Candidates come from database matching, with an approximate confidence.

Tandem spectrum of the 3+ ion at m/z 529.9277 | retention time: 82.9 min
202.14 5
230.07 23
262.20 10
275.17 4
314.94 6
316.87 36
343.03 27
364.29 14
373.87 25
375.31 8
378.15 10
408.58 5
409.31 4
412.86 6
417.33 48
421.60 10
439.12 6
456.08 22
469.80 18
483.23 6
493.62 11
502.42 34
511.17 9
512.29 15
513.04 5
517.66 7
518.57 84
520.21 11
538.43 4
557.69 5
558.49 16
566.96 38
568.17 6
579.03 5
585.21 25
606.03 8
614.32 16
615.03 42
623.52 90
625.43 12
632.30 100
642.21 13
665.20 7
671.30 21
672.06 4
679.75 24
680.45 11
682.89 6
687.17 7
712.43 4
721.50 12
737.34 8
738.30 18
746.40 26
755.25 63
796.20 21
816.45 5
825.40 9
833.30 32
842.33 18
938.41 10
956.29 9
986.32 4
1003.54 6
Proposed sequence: DNIIEGISNPEMQK (almost certain)
Modifications: none
Monoisotopic mass: 1586.7610 Da
Bonds covered: 10 of 13
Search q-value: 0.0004
Organism: Trichonephila clavipes
Precursor neutral mass: 1586.761 Da
What each peak is: 275.17 y2 | 632.30 y5 | 316.87 y5^2+ | 746.40 y6 | 373.87 y6^2+ | 833.30 y7 | 417.33 y7^2+ | 1003.54 y9 | 502.42 y9^2+ | 566.96 y10^2+ | 623.52 y11^2+ | 679.75 y12^2+ | 230.07 b2 | 343.03 b3 | 456.08 b4 | 585.21 b5 | 642.21 b6 | 755.25 b7 | 378.15 b7^2+ | 842.33 b8 | 421.60 b8^2+ | 956.29 b9 | 721.50 b13^2+ | 557.69 y10-H2O^2+ | 439.12 b4-NH3 | 412.86 b8-H2O^2+ | 938.41 b9-H2O | 469.80 b9-H2O^2+ | 712.43 b13-H2O^2+ | 202.14 a2 | 314.94 a3

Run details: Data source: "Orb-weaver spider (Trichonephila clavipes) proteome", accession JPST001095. The material is from Trichonephila clavipes. Sample details: material: dragline silk. The protease here was trypsin. Analysis was carried out on LTQ Orbitrap. The fragment scans are low resolution (about ±0.5 m/z).